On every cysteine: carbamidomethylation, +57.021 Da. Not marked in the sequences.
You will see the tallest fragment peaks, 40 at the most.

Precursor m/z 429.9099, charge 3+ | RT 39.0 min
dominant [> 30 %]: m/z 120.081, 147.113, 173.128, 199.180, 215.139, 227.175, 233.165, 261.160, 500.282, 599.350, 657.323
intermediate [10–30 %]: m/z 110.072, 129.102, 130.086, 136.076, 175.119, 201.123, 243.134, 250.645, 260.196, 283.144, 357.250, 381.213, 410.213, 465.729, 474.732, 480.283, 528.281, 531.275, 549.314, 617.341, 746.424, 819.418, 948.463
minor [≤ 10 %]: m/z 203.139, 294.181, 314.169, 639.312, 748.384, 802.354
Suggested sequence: IILEAMHGYIK - 0.99
Modifications: none; Molecular formula: C60H98N14O15S; Taxon: Psylliodes chrysocephalus; Observed mass: 1286.708 Da; Residues the ladder does not order: G8-Y9
Peak assignments: 110.072 immonium H; 129.102 y1-18; 130.086 y1-17; 136.076 immonium Y; 147.113 y1; 199.180 a2; 227.175 b2; 260.196 y2; 314.169 LEA internal; 410.213 y7^2; 465.729 y8-18^2; 474.732 y8^2; 480.283 y4; 531.275 y9^2; 617.341 y5; 748.384 y6; 819.418 y7; 948.463 y8

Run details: The biological source of the sample is Psylliodes chrysocephalus. The protease here was trypsin. The mass spectrometer used was Q Exactive, with HCD as the fragmentation method.